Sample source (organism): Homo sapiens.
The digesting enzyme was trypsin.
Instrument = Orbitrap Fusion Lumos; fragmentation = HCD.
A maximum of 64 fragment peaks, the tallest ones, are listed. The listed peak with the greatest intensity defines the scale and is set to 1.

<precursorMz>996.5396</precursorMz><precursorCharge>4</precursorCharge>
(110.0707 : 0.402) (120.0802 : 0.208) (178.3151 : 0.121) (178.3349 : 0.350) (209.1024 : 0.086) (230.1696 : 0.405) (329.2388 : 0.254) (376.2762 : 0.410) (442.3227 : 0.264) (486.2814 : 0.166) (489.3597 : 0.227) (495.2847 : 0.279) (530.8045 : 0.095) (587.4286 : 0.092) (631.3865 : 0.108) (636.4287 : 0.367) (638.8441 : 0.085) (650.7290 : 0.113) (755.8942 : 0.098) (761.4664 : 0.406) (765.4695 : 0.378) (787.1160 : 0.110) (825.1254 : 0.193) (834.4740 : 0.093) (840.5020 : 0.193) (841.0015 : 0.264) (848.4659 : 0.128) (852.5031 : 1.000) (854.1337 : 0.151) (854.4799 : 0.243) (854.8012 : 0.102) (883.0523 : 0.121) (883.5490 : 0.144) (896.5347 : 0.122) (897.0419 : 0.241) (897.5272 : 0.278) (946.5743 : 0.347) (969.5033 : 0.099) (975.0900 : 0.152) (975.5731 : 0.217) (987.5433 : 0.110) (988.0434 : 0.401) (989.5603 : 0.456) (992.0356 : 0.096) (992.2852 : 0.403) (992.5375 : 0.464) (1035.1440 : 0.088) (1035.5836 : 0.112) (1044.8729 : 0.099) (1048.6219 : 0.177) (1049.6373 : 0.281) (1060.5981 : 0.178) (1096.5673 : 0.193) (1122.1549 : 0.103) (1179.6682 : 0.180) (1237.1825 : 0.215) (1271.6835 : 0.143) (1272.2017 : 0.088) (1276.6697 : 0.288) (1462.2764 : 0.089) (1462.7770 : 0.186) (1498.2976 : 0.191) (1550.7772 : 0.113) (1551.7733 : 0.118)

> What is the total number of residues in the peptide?
27 residues.

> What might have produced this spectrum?
(+229.16)-K(+229.16)FISDK(+229.16)DASIVGFFDDSFSEAHSEFLK(+229.16)
Estimated probability: 99%

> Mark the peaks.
{"852.5031": "y5", "992.5375": "p-17(4+) 13C", "989.5603": "y6", "376.2762": "y1", "761.4664": "b7(2+)", "230.1696": "intact tag", "992.2852": "p-17(4+)", "110.0707": "imm. H", "765.4695": "y4", "636.4287": "y3", "946.5743": "b11(2+)", "1276.6697": "y9", "1049.6373": "b5", "495.2847": "y6(2+)", "841.0015": "b9(2+) 13C", "897.0419": "b10(2+)", "489.3597": "y2", "1237.1825": "b16(2+)", "120.0802": "imm. F", "825.1254": "b16(3+)", "840.5020": "b9(2+)", "1462.7770": "b20(2+) 13C", "1179.6682": "b15(2+)", "1060.5981": "y7", "1048.6219": "b13(2+)", "486.2814": "y6-18(2+)", "975.0900": "b12(2+)", "854.1337": "b17(3+)", "1271.6835": "b17-18(2+)", "631.3865": "b11(3+)", "1122.1549": "b14(2+)", "755.8942": "y11(2+)", "992.0356": "p-18(4+)", "530.8045": "y7(2+)", "587.4286": "b1", "1462.2764": "b20(2+)", "209.1024": "int. AH", "638.8441": "y9(2+)"}

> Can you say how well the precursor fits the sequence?
That is an error of +2.9 ppm, since the calculated m/z is 996.5367.

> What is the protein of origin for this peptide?
Protein disulfide-isomerase A3 (PDIA3, P30101), residues 147 to 173.

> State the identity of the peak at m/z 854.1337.
Peak at m/z 854.1337, assigned b17(3+): the first 17 residues (KFISDKDASIVGFFDDS), charge 3+.

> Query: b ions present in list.
b1, b5, b7, b9, b10, b11, b12, b13, b14, b15, b16, b17 and b20.